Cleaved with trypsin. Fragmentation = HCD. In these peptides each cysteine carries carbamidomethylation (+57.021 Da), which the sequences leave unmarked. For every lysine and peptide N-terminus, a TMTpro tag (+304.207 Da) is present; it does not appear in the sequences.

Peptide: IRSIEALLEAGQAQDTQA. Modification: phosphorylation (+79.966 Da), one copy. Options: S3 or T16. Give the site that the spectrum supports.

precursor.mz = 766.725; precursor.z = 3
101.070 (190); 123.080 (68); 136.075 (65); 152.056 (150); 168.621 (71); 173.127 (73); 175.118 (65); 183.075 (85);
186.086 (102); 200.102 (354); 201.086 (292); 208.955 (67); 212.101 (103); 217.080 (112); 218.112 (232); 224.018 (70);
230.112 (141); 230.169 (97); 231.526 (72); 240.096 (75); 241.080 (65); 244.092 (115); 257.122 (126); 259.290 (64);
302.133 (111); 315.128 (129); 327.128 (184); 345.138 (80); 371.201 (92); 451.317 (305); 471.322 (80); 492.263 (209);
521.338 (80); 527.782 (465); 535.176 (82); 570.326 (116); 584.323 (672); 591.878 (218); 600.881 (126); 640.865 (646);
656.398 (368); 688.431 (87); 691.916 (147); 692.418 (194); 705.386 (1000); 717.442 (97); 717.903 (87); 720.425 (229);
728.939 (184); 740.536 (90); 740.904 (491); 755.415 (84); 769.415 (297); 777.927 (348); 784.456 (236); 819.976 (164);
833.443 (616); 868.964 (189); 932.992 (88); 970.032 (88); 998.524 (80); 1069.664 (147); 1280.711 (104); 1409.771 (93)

Result: site S3, IRS[Phospho]IEALLEAGQAQDTQA. Putting the modification on S3 matches b7++ at 584.323, b8++ at 640.865 and b9++ at 705.386; putting it on T16 does not.

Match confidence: 0.99
Peak identities:
101.070	Imm-Q
186.086	int GQ
200.102	y2-H2O+
201.086	y2-NH3+
212.101	int TQ-H2O
217.080	int DT
218.112	y2+
230.112	int TQ
244.092	int QD
257.122	int AGQ
302.133	y3-NH3+
315.128	int AQD
327.128	int QDT-H2O
345.138	int QDT
371.201	b3++
492.263	b5++
527.782	b6++
584.323	b7++
591.878	b8-H3PO4++
640.865	b8++
656.398	b9-H3PO4++
691.916	b10-H3PO4++
692.418	b10-H3PO4++ isotope
705.386	b9++
720.425	b11-H3PO4++
740.904	b10++
769.415	b11++
784.456	b12-H3PO4++
819.976	b13-H3PO4++
833.443	b12++
868.964	b13++
932.992	b14++
1069.664	b7-H3PO4+
1409.771	b9+